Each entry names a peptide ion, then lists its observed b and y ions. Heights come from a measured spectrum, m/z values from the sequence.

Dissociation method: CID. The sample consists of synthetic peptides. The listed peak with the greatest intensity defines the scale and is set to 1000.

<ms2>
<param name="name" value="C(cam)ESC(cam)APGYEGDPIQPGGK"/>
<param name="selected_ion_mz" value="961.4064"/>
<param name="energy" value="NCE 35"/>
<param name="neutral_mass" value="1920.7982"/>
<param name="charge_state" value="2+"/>
<peakList>
  <p mz="1314.632" intensity="1000" label="y13+"/>
  <p mz="1564.604" intensity="500" label="b14+"/>
  <p mz="358.208" intensity="450" label="y4+"/>
  <p mz="696.404" intensity="420" label="y7+"/>
  <p mz="1226.409" intensity="250" label="b11+"/>
  <p mz="868.452" intensity="210" label="y9+"/>
  <p mz="608.180" intensity="200" label="b5+"/>
  <p mz="997.495" intensity="180" label="y10+"/>
  <p mz="1054.360" intensity="140" label="b9+"/>
  <p mz="925.318" intensity="120" label="b8+"/>
  <p mz="1385.670" intensity="120" label="y14+"/>
  <p mz="1436.546" intensity="120" label="b13+"/>
  <p mz="816.870" intensity="90" label="y16++"/>
  <p mz="486.267" intensity="70" label="y5+"/>
  <p mz="1217.580" intensity="60" label="y12+"/>
  <p mz="609.293" intensity="50" label="y12++"/>
  <p mz="657.820" intensity="50" label="y13++"/>
  <p mz="377.113" intensity="40" label="b3+"/>
  <p mz="499.251" intensity="40" label="y10++"/>
  <p mz="537.143" intensity="30" label="b4+"/>
  <p mz="811.431" intensity="30" label="y8+"/>
  <p mz="1160.558" intensity="30" label="y11+"/>
  <p mz="1632.732" intensity="30" label="y16+"/>
  <p mz="290.081" intensity="20" label="b2+"/>
  <p mz="693.338" intensity="20" label="y14++"/>
  <p mz="762.255" intensity="20" label="b7+"/>
  <p mz="773.354" intensity="20" label="y15++"/>
  <p mz="1111.382" intensity="20" label="b10+"/>
  <p mz="1545.700" intensity="20" label="y15+"/>
</peakList>
</ms2>

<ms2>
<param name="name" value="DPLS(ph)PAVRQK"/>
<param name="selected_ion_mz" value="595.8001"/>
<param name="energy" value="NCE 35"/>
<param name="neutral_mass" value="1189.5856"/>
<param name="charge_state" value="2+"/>
<peakList>
  <p mz="538.287" intensity="1000" label="y9++"/>
  <p mz="489.760" intensity="700" label="y8++"/>
  <p mz="698.431" intensity="110" label="y6+"/>
  <p mz="431.272" intensity="60" label="y3+"/>
  <p mz="433.218" intensity="60" label="y7++"/>
  <p mz="865.429" intensity="40" label="y7+"/>
  <p mz="493.169" intensity="20" label="b4+"/>
  <p mz="530.341" intensity="20" label="y4+"/>
  <p mz="760.328" intensity="20" label="b7+"/>
  <p mz="326.171" intensity="10" label="b3+"/>
  <p mz="349.719" intensity="10" label="y6++"/>
  <p mz="1044.487" intensity="10" label="b9+"/>
</peakList>
</ms2>

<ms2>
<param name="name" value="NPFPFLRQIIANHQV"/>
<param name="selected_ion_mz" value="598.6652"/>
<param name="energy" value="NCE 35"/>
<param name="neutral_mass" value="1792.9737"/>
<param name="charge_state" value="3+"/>
<peakList>
  <p mz="718.412" intensity="1000" label="y12++"/>
  <p mz="791.946" intensity="385" label="y13++"/>
  <p mz="359.171" intensity="192" label="b3+"/>
  <p mz="568.284" intensity="192" label="y5+"/>
  <p mz="539.809" intensity="154" label="y9++"/>
  <p mz="681.368" intensity="154" label="y6+"/>
  <p mz="436.742" intensity="135" label="b7++"/>
  <p mz="557.314" intensity="96" label="b9++"/>
  <p mz="774.925" intensity="96" label="b13++"/>
  <p mz="341.188" intensity="77" label="y6++"/>
  <p mz="497.247" intensity="77" label="y4+"/>
  <p mz="500.772" intensity="58" label="b8++"/>
  <p mz="669.886" intensity="58" label="y11++"/>
  <p mz="212.103" intensity="38" label="b2+"/>
  <p mz="383.204" intensity="38" label="y3+"/>
  <p mz="840.473" intensity="38" label="y14++"/>
  <p mz="246.145" intensity="19" label="y2+"/>
  <p mz="461.759" intensity="19" label="y8++"/>
  <p mz="922.510" intensity="19" label="y8+"/>
</peakList>
</ms2>

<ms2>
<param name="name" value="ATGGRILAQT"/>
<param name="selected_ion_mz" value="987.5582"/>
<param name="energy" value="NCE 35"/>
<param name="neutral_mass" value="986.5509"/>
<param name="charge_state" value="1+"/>
<peakList>
  <p mz="868.500" intensity="1000" label="b9+"/>
  <p mz="740.441" intensity="190" label="b8+"/>
  <p mz="443.236" intensity="180" label="b5+"/>
  <p mz="815.473" intensity="120" label="y8+"/>
  <p mz="669.404" intensity="100" label="b7+"/>
  <p mz="556.320" intensity="60" label="b6+"/>
  <p mz="758.452" intensity="60" label="y7+"/>
  <p mz="916.521" intensity="30" label="y9+"/>
  <p mz="701.430" intensity="20" label="y6+"/>
</peakList>
</ms2>

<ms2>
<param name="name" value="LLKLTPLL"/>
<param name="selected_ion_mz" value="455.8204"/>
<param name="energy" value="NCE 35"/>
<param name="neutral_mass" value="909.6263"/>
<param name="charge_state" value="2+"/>
<peakList>
  <p mz="779.539" intensity="1000" label="b7+"/>
  <p mz="342.239" intensity="910" label="y3+"/>
  <p mz="569.402" intensity="870" label="b5+"/>
  <p mz="684.465" intensity="830" label="y6+"/>
  <p mz="390.273" intensity="800" label="b7++"/>
  <p mz="227.175" intensity="260" label="b2+"/>
  <p mz="342.736" intensity="240" label="y6++"/>
  <p mz="333.731" intensity="160" label="b6++"/>
  <p mz="443.286" intensity="140" label="y4+"/>
  <p mz="399.278" intensity="130" label="y7++"/>
  <p mz="666.455" intensity="130" label="b6+"/>
  <p mz="132.102" intensity="100" label="y1+"/>
  <p mz="468.354" intensity="100" label="b4+"/>
  <p mz="355.270" intensity="80" label="b3+"/>
  <p mz="556.370" intensity="80" label="y5+"/>
  <p mz="797.549" intensity="80" label="y7+"/>
  <p mz="245.186" intensity="60" label="y2+"/>
</peakList>
</ms2>

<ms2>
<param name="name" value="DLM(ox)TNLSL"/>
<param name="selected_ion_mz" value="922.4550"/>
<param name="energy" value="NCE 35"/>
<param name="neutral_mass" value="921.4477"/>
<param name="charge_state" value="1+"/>
<peakList>
  <p mz="704.328" intensity="1000" label="b6+"/>
  <p mz="791.360" intensity="390" label="b7+"/>
  <p mz="591.244" intensity="70" label="b5+"/>
  <p mz="694.344" intensity="40" label="y6+"/>
  <p mz="547.309" intensity="30" label="y5+"/>
  <p mz="376.154" intensity="20" label="b3+"/>
  <p mz="477.201" intensity="20" label="b4+"/>
</peakList>
</ms2>

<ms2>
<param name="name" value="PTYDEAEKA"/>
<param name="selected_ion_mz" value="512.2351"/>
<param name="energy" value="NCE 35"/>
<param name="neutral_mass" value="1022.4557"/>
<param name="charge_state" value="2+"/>
<peakList>
  <p mz="825.362" intensity="1000" label="y7+"/>
  <p mz="806.320" intensity="480" label="b7+"/>
  <p mz="477.198" intensity="470" label="b4+"/>
  <p mz="926.410" intensity="380" label="y8+"/>
  <p mz="662.299" intensity="260" label="y6+"/>
  <p mz="547.272" intensity="210" label="y5+"/>
  <p mz="199.108" intensity="180" label="b2+"/>
  <p mz="418.230" intensity="130" label="y4+"/>
  <p mz="218.150" intensity="100" label="y2+"/>
  <p mz="606.241" intensity="100" label="b5+"/>
  <p mz="677.278" intensity="90" label="b6+"/>
  <p mz="467.711" intensity="70" label="b8++"/>
  <p mz="934.415" intensity="50" label="b8+"/>
  <p mz="347.193" intensity="30" label="y3+"/>
  <p mz="362.171" intensity="30" label="b3+"/>
  <p mz="413.185" intensity="20" label="y7++"/>
</peakList>
</ms2>

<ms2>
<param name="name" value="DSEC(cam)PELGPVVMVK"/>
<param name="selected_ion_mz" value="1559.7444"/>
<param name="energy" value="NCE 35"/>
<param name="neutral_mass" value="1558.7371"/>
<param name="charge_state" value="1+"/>
<peakList>
  <p mz="1444.717" intensity="1000" label="y13+"/>
  <p mz="729.433" intensity="450" label="y7+"/>
  <p mz="1068.612" intensity="440" label="y10+"/>
  <p mz="1228.643" intensity="290" label="y11+"/>
  <p mz="842.517" intensity="240" label="y8+"/>
  <p mz="672.411" intensity="230" label="y6+"/>
  <p mz="1183.530" intensity="170" label="b11+"/>
  <p mz="1314.570" intensity="170" label="b12+"/>
  <p mz="1413.639" intensity="130" label="b13+"/>
  <p mz="1084.462" intensity="90" label="b10+"/>
  <p mz="831.319" intensity="80" label="b7+"/>
  <p mz="888.340" intensity="80" label="b8+"/>
  <p mz="1357.685" intensity="70" label="y12+"/>
  <p mz="476.290" intensity="30" label="y4+"/>
  <p mz="971.559" intensity="30" label="y9+"/>
  <p mz="575.359" intensity="20" label="y5+"/>
  <p mz="985.393" intensity="20" label="b9+"/>
  <p mz="718.235" intensity="10" label="b6+"/>
</peakList>
</ms2>

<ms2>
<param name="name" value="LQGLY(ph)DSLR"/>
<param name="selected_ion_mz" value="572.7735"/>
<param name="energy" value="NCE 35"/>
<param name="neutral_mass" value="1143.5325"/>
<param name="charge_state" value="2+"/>
<peakList>
  <p mz="903.397" intensity="1000" label="y7+"/>
  <p mz="242.150" intensity="260" label="b2+"/>
  <p mz="516.232" intensity="220" label="y8++"/>
  <p mz="733.292" intensity="180" label="y5+"/>
  <p mz="299.171" intensity="50" label="b3+"/>
  <p mz="375.235" intensity="50" label="y3+"/>
  <p mz="412.255" intensity="40" label="b4+"/>
  <p mz="452.202" intensity="40" label="y7++"/>
  <p mz="846.376" intensity="40" label="y6+"/>
  <p mz="490.262" intensity="30" label="y4+"/>
  <p mz="770.312" intensity="30" label="b6+"/>
  <p mz="288.203" intensity="20" label="y2+"/>
  <p mz="655.285" intensity="20" label="b5+"/>
  <p mz="175.119" intensity="10" label="y1+"/>
  <p mz="367.149" intensity="10" label="y5++"/>
  <p mz="423.691" intensity="10" label="y6++"/>
  <p mz="970.428" intensity="10" label="b8+"/>
</peakList>
</ms2>

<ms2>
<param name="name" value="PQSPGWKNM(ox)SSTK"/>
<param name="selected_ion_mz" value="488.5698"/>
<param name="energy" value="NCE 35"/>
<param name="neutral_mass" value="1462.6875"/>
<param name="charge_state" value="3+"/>
<peakList>
  <p mz="467.225" intensity="1000" label="b5+"/>
  <p mz="619.795" intensity="790" label="y11++"/>
  <p mz="683.303" intensity="270" label="y6+"/>
  <p mz="576.279" intensity="190" label="y10++"/>
  <p mz="226.119" intensity="140" label="b2+"/>
  <p mz="653.304" intensity="90" label="b6+"/>
  <p mz="313.151" intensity="80" label="b3+"/>
  <p mz="527.753" intensity="60" label="y9++"/>
  <p mz="659.298" intensity="60" label="b12++"/>
  <p mz="406.203" intensity="50" label="y7++"/>
  <p mz="422.225" intensity="40" label="y4+"/>
  <p mz="569.260" intensity="40" label="y5+"/>
  <p mz="410.203" intensity="30" label="b4+"/>
  <p mz="565.258" intensity="30" label="b10++"/>
  <p mz="811.398" intensity="30" label="y7+"/>
  <p mz="248.160" intensity="20" label="y2+"/>
  <p mz="335.193" intensity="20" label="y3+"/>
  <p mz="342.155" intensity="20" label="y6++"/>
  <p mz="608.774" intensity="20" label="b11++"/>
  <p mz="391.203" intensity="10" label="b7++"/>
  <p mz="448.225" intensity="10" label="b8++"/>
  <p mz="499.242" intensity="10" label="y8++"/>
  <p mz="781.399" intensity="10" label="b7+"/>
</peakList>
</ms2>

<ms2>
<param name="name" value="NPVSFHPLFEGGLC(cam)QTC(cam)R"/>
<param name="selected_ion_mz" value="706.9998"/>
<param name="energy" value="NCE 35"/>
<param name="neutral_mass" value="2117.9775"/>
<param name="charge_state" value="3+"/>
<peakList>
  <p mz="904.914" intensity="1000" label="y15++"/>
  <p mz="724.286" intensity="910" label="y5+"/>
  <p mz="698.356" intensity="740" label="b13++"/>
  <p mz="954.448" intensity="370" label="y16++"/>
  <p mz="564.256" intensity="360" label="y4+"/>
  <p mz="584.793" intensity="280" label="b10++"/>
  <p mz="951.414" intensity="270" label="y8+"/>
  <p mz="861.398" intensity="250" label="y14++"/>
  <p mz="436.197" intensity="240" label="y3+"/>
  <p mz="719.334" intensity="240" label="y12++"/>
  <p mz="641.814" intensity="210" label="b12++"/>
  <p mz="362.647" intensity="200" label="y5++"/>
  <p mz="476.210" intensity="190" label="y8++"/>
  <p mz="894.392" intensity="190" label="y7+"/>
  <p mz="779.383" intensity="180" label="b7+"/>
  <p mz="682.331" intensity="170" label="b6+"/>
  <p mz="778.372" intensity="140" label="b14++"/>
  <p mz="837.371" intensity="140" label="y6+"/>
  <p mz="613.304" intensity="130" label="b11++"/>
  <p mz="311.171" intensity="120" label="b3+"/>
  <p mz="520.272" intensity="120" label="b9++"/>
  <p mz="614.266" intensity="120" label="y10++"/>
  <p mz="892.925" intensity="120" label="b16++"/>
  <p mz="1080.456" intensity="120" label="y9+"/>
  <p mz="335.150" intensity="110" label="y2+"/>
  <p mz="892.468" intensity="110" label="b8+"/>
  <p mz="1039.536" intensity="110" label="b9+"/>
  <p mz="1168.579" intensity="110" label="b10+"/>
  <p mz="419.189" intensity="100" label="y6++"/>
  <p mz="670.808" intensity="100" label="y11++"/>
  <p mz="842.401" intensity="90" label="b15++"/>
  <p mz="972.940" intensity="90" label="b17++"/>
  <p mz="1227.525" intensity="90" label="y10+"/>
  <p mz="446.737" intensity="80" label="b8++"/>
  <p mz="1282.621" intensity="80" label="b12+"/>
  <p mz="1395.706" intensity="80" label="b13+"/>
  <p mz="540.732" intensity="60" label="y9++"/>
  <p mz="787.864" intensity="60" label="y13++"/>
  <p mz="212.103" intensity="50" label="b2+"/>
  <p mz="390.195" intensity="50" label="b7++"/>
  <p mz="398.203" intensity="50" label="b4+"/>
  <p mz="447.700" intensity="50" label="y7++"/>
  <p mz="1225.600" intensity="50" label="b11+"/>
  <p mz="1002.975" intensity="40" label="y17++"/>
  <p mz="282.632" intensity="30" label="y4++"/>
  <p mz="545.272" intensity="20" label="b5+"/>
  <p mz="1437.661" intensity="20" label="y12+"/>
</peakList>
</ms2>